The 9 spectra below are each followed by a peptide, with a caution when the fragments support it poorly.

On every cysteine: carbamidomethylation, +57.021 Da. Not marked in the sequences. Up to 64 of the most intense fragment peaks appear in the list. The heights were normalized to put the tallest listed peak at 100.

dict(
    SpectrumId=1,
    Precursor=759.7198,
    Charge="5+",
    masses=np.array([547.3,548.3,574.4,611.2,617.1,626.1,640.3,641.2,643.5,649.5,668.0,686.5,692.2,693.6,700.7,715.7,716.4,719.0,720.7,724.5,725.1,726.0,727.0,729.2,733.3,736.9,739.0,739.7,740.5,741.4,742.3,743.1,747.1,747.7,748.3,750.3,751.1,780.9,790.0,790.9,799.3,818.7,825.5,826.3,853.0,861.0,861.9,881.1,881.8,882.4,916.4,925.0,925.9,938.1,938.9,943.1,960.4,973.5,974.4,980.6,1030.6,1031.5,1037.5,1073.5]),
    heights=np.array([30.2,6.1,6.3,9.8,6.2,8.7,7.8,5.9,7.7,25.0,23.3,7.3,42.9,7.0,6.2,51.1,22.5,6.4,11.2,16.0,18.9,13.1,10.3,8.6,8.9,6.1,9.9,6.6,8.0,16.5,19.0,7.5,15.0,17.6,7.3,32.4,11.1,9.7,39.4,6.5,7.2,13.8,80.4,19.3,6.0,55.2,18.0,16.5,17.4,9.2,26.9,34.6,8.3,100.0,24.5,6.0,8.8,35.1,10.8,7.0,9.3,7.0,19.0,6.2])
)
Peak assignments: 668.0 (y12²⁺), 692.2 (b19³⁺), 790.0 (y14²⁺), 825.5 (y15²⁺), 853.0 (b15²⁺), 861.0 (y16²⁺), 925.0 (y17²⁺), 938.1 (b17²⁺), 960.4 (y18²⁺), 973.5 (b18²⁺), 1037.5 (b19²⁺)
What it could be:
- MDNHPQESQGQHEDAGLAQAAEDGVDDNAEDKDEK isolated at M+1, 70%
- MDN[+0.9840]HPQESQGQHEDAGLAQAAEDGVDDNAEDKDEK, 5%

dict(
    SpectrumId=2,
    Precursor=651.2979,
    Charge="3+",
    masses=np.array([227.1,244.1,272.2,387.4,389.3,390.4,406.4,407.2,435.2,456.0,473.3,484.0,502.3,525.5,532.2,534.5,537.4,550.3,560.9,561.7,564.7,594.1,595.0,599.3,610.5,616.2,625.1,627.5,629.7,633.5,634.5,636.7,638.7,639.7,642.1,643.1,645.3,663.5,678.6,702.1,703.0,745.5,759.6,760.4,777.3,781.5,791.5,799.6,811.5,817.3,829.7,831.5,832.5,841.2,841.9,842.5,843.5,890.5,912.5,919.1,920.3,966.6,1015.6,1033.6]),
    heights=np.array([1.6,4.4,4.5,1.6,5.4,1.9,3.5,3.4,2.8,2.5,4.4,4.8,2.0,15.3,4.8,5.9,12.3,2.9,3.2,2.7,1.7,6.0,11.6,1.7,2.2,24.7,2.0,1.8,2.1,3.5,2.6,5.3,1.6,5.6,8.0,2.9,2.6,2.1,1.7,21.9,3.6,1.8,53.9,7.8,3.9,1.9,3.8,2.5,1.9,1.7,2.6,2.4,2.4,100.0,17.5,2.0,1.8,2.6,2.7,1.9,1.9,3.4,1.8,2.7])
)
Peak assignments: 272.2 (b3), 435.2 (b4), 473.3 (y5), 532.2 (b5-H2O), 537.4 (y10²⁺), 550.3 (b5), 595.0 (y11²⁺), 610.5 (y6), 702.1 (y13²⁺), 759.6 (y14²⁺), 841.2 (y15²⁺), 890.5 (y16²⁺)
What it could be:
- N[+0.9840]GVYDITDYVSNHPGGSR, 98%

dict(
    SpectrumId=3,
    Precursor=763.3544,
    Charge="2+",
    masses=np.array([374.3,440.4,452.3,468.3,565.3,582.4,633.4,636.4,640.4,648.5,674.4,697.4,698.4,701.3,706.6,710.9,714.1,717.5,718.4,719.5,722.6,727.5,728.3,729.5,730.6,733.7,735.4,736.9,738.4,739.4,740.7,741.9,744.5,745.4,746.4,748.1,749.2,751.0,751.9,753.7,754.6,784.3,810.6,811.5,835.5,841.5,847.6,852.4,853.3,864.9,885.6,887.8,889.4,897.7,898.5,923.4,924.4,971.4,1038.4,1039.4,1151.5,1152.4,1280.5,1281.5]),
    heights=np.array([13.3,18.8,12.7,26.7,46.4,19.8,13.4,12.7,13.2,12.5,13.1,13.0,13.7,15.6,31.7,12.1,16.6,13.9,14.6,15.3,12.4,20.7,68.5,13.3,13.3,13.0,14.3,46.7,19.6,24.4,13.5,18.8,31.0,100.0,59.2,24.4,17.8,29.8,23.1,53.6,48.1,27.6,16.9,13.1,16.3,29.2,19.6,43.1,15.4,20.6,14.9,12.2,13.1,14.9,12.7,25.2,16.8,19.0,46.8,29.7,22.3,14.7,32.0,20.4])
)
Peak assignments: 374.3 (b3), 636.4 (y4), 706.6 (y11²⁺), 753.7 (parent-H2O²⁺), 852.4 (y6), 853.3 (y6+i), 889.4 (b8), 923.4 (y7), 924.4 (y7+i), 1038.4 (y8), 1039.4 (y8+i), 1151.5 (y9), 1152.4 (y9+i), 1280.5 (y10), 1281.5 (y10+i)
What it could be:
- LMELDASEYYYK isolated at M+1, 99%

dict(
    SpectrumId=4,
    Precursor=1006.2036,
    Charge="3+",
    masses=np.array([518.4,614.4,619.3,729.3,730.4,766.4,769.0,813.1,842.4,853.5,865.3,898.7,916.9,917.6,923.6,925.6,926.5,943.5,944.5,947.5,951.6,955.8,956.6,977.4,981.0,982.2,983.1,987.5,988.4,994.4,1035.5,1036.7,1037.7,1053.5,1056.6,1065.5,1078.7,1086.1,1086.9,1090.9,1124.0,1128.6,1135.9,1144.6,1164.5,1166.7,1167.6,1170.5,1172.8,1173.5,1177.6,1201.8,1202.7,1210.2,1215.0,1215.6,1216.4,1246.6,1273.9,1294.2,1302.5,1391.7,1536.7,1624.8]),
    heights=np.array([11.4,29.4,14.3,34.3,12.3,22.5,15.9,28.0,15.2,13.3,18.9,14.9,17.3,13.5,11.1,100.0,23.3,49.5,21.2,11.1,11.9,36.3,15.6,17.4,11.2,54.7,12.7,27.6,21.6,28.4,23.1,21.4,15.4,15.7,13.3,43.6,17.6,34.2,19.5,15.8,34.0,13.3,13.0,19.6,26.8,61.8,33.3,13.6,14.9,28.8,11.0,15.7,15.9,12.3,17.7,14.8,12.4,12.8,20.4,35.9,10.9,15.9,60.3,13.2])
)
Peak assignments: 614.4 (y5), 729.3 (y6), 730.4 (y6+i), 813.1 (y14²⁺), 842.4 (y7), 853.5 (b8), 923.6 (b17²⁺), 925.6 (y16²⁺), 943.5 (y8), 944.5 (y8+i), 982.2 (y17²⁺), 1035.5 (b10-H2O), 1053.5 (b10), 1056.6 (y9), 1078.7 (b20-H2O²⁺), 1144.6 (b21²⁺), 1166.7 (b11), 1167.6 (b11+i), 1170.5 (y10), 1201.8 (b22²⁺), 1391.7 (b13), 1624.8 (y14)
What it could be:
- IHTSTITVSILPQPEEVNITIDPNDLR isolated at M+1, 70%
- IHTSTITVSILPQ[+0.9840]PEEVNITIDPNDLR, 15%

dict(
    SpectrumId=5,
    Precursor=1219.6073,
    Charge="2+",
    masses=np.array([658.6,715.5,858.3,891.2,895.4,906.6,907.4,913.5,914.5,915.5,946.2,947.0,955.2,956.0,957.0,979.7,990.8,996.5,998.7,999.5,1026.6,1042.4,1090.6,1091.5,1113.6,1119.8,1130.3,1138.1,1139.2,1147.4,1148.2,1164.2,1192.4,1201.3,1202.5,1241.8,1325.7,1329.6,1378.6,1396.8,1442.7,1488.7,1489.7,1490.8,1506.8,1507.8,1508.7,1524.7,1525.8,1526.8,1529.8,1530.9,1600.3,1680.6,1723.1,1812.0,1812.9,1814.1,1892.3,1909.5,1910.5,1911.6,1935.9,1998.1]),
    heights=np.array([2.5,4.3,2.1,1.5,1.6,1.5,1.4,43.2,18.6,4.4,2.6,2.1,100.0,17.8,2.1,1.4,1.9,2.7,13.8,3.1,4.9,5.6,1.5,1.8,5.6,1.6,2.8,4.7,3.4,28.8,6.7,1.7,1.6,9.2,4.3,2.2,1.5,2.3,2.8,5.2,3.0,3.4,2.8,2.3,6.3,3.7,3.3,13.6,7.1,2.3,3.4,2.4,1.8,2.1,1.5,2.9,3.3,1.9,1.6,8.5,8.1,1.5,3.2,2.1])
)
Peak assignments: 658.6 (y6), 715.5 (y7), 913.5 (y9), 914.5 (y9+i), 955.2 (y20²⁺), 998.7 (y21²⁺), 1026.6 (y10), 1091.5 (b13-H2O), 1113.6 (y11), 1138.1 (y24-H2O²⁺), 1147.4 (y24²⁺), 1241.8 (y12), 1442.7 (y14), 1506.8 (b17-H2O), 1524.7 (b17), 1525.8 (b17+i), 1529.8 (y15), 1530.9 (y15+i), 1812.0 (y19), 1812.9 (y19+i)
What it could be:
- GSPLSSPPGGASNSQSLPTGPVMSPK isolated at M+1, 99%

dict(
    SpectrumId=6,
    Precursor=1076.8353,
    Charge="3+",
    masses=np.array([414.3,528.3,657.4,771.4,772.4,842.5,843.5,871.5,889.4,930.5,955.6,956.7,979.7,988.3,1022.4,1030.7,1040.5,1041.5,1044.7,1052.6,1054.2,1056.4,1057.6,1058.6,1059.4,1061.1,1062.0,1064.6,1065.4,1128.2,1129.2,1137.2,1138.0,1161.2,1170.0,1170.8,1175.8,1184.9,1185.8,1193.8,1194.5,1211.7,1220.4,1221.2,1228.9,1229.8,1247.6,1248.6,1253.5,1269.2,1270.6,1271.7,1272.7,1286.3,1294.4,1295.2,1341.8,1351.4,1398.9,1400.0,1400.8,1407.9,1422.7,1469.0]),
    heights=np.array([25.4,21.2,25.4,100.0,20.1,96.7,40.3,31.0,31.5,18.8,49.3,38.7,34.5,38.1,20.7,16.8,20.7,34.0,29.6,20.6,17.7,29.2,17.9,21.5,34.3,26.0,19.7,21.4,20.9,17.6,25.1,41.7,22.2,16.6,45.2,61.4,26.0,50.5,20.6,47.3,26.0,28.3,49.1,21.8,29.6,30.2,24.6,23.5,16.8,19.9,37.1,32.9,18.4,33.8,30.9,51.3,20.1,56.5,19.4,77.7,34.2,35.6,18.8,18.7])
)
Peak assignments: 414.3 (y4), 528.3 (y5), 657.4 (y6), 771.4 (y7), 772.4 (y7+i), 842.5 (y8), 843.5 (y8+i), 871.5 (b8-H2O), 889.4 (b8), 955.6 (y9), 979.7 (b18²⁺), 1064.6 (y20²⁺), 1128.2 (b21-H2O²⁺), 1137.2 (b21²⁺), 1161.2 (y22-H2O²⁺), 1170.0 (y22²⁺), 1193.8 (b22²⁺), 1270.6 (y12), 1271.7 (y12+i), 1286.3 (b24²⁺), 1295.2 (y24²⁺), 1341.8 (b25-H2O²⁺), 1398.9 (b26-H2O²⁺), 1407.9 (b26²⁺)
What it could be:
- LSHLTSSYPNCDPVSDAIEDALANENPAAR isolated at M+1, 85%

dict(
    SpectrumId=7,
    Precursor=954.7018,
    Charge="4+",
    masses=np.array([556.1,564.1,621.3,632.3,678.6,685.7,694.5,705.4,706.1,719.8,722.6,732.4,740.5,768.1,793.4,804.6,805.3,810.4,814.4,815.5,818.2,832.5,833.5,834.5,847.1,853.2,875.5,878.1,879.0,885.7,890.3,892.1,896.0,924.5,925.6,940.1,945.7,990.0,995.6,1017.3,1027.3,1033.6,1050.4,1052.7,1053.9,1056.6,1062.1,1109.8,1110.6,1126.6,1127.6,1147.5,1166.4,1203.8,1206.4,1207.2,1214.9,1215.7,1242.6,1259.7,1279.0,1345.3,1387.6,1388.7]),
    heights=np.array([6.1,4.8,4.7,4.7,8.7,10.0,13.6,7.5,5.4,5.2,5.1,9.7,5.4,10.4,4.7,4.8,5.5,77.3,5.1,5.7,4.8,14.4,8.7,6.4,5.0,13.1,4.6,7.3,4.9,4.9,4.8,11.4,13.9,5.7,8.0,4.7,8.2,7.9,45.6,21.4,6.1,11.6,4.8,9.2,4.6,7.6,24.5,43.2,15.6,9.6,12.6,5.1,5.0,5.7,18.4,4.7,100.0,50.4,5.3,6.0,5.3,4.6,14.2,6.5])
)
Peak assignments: 632.3 (b5), 694.5 (b12²⁺), 732.4 (y14²⁺), 768.1 (y15²⁺), 810.4 (y23³⁺), 814.4 (b7-H2O), 832.5 (b7), 833.5 (b7+i), 853.2 (y24³⁺), 892.1 (b16²⁺), 896.0 (y17²⁺ or y25³⁺), 995.6 (y28³⁺), 1017.3 (y19²⁺), 1033.6 (y29³⁺), 1109.8 (y21²⁺), 1214.9 (y23²⁺), 1242.6 (b11-NH3), 1259.7 (b11), 1387.6 (b12)
What it could be:
- FLDQQSLGNQQQPINAN[+0.9840]QQQAGGNVDTMNAAEKEK, 25%
- FLDQQSLGNQQQPIN[+0.9840]ANQQQAGGNVDTMNAAEKEK, 20%
- FLDQQSLGNQQQPINANQ[+0.9840]QQAGGNVDTMNAAEKEK, 20%
- FLDQQSLGNQQQPINANQQQ[+0.9840]AGGNVDTMNAAEKEK, 5%

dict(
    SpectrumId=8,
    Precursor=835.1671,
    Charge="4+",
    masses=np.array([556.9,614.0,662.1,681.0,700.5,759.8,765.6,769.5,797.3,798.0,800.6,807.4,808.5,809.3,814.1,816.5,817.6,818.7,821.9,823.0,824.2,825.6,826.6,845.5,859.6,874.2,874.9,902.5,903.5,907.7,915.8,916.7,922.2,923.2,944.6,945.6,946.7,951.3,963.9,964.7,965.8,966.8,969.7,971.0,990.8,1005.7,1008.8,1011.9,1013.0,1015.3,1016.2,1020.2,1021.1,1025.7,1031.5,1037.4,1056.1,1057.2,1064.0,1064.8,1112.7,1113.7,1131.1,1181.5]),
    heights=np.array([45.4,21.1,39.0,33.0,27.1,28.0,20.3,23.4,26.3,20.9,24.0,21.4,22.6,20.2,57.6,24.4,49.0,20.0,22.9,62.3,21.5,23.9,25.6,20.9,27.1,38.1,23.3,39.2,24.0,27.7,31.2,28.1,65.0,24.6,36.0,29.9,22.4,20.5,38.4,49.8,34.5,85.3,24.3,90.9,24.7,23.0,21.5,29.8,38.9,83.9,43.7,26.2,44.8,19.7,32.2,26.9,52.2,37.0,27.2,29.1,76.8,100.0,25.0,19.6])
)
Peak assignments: 614.0 (y10²⁺), 700.5 (b14²⁺ or y5-NH3), 902.5 (y7), 903.5 (y7+i), 944.6 (b9), 964.7 (b19²⁺), 966.8 (b28³⁺), 1005.7 (y18²⁺), 1021.1 (b20²⁺ or b29³⁺), 1112.7 (y9), 1113.7 (b22²⁺)
What it could be:
- IASDFADHSEAALAGDKN[+0.9840]LLANPINAYLYMK, 35%
- IASDFADHSEAALAGDKNLLAN[+0.9840]PINAYLYMK, 30%
- IASDFADHSEAALAGDKNLLANPIN[+0.9840]AYLYMK, 5%

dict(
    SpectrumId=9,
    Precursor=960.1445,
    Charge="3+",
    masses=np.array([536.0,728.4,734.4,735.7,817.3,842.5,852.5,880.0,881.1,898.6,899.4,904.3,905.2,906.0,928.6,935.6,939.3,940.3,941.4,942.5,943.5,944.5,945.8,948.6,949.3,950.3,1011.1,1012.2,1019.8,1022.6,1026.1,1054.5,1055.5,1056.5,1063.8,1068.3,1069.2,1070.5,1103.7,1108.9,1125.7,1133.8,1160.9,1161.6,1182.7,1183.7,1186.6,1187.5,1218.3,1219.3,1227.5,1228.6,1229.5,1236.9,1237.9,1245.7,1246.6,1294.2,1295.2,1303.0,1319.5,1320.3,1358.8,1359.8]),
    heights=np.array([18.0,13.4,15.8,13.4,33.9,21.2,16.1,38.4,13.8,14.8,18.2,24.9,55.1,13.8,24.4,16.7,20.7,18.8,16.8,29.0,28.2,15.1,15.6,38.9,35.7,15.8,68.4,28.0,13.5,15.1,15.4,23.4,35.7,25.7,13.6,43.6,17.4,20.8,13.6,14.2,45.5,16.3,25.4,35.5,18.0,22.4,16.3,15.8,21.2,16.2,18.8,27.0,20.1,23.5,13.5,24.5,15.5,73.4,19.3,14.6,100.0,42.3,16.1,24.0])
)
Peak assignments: none
What it could be: no peptide assigned

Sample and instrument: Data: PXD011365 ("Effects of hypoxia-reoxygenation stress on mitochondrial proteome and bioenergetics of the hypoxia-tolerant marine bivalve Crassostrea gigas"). Organism of origin: Magallana gigas. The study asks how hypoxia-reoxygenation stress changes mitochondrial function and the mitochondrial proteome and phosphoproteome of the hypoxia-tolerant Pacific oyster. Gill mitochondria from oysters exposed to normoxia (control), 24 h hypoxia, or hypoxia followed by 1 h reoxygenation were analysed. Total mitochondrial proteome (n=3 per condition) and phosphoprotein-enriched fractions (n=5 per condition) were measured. The digestion used trypsin. MS2 resolution: low (0.5 m/z tolerance).